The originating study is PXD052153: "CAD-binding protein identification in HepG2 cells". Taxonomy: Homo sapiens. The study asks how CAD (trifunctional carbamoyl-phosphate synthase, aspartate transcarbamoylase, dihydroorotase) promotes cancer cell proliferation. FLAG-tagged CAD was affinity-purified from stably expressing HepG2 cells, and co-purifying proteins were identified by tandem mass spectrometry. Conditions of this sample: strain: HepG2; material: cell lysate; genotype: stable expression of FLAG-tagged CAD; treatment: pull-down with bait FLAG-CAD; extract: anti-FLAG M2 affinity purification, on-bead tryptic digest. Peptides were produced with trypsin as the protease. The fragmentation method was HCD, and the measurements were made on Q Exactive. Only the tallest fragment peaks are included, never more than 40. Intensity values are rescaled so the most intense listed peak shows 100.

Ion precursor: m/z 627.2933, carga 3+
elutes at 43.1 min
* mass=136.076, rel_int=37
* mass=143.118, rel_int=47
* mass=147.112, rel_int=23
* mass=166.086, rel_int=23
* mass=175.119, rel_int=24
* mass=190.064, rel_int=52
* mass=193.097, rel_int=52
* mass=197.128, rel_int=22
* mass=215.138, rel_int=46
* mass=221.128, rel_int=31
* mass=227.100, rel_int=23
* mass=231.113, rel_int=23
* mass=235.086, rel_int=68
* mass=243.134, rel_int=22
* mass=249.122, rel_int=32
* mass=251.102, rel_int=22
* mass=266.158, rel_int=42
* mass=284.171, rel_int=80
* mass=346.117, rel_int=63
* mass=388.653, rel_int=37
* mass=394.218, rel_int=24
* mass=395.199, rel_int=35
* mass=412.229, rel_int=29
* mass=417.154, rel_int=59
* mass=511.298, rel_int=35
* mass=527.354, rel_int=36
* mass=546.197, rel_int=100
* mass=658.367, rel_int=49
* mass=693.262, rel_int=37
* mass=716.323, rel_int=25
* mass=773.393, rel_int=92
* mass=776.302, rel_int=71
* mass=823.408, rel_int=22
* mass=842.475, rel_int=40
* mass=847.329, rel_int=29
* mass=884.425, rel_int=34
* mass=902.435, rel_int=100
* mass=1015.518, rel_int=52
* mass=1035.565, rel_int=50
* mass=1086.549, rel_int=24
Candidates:
1. (+57.02)-C(+57.02)QAEFTALEDFVQHK | likely
Annotation:
* mass=136.076, rel_int=37, assignment=?
* mass=143.118, rel_int=47, assignment=?
* mass=147.112, rel_int=23, assignment=y1+
* mass=166.086, rel_int=23, assignment=?
* mass=175.119, rel_int=24, assignment=?
* mass=190.064, rel_int=52, assignment=a1+
* mass=193.097, rel_int=52, assignment=?
* mass=197.128, rel_int=22, assignment=?
* mass=215.138, rel_int=46, assignment=int LE-CO
* mass=221.128, rel_int=31, assignment=int FT-CO
* mass=227.100, rel_int=23, assignment=?
* mass=231.113, rel_int=23, assignment=int FT-H2O
* mass=235.086, rel_int=68, assignment=?
* mass=243.134, rel_int=22, assignment=int LE
* mass=249.122, rel_int=32, assignment=int FT
* mass=251.102, rel_int=22, assignment=?
* mass=266.158, rel_int=42, assignment=?
* mass=284.171, rel_int=80, assignment=y2+
* mass=346.117, rel_int=63, assignment=b2+
* mass=388.653, rel_int=37, assignment=?
* mass=394.218, rel_int=24, assignment=y3-H2O+
* mass=395.199, rel_int=35, assignment=y3-NH3+
* mass=412.229, rel_int=29, assignment=y3+
* mass=417.154, rel_int=59, assignment=b3+
* mass=511.298, rel_int=35, assignment=y4+
* mass=527.354, rel_int=36, assignment=?
* mass=546.197, rel_int=100, assignment=b4+
* mass=658.367, rel_int=49, assignment=y5+
* mass=693.262, rel_int=37, assignment=b5+
* mass=716.323, rel_int=25, assignment=?
* mass=773.393, rel_int=92, assignment=y6+
* mass=776.302, rel_int=71, assignment=b6-H2O+
* mass=823.408, rel_int=22, assignment=?
* mass=842.475, rel_int=40, assignment=?
* mass=847.329, rel_int=29, assignment=?
* mass=884.425, rel_int=34, assignment=y7-H2O+
* mass=902.435, rel_int=100, assignment=y7+
* mass=1015.518, rel_int=52, assignment=y8+
* mass=1035.565, rel_int=50, assignment=?
* mass=1086.549, rel_int=24, assignment=y9+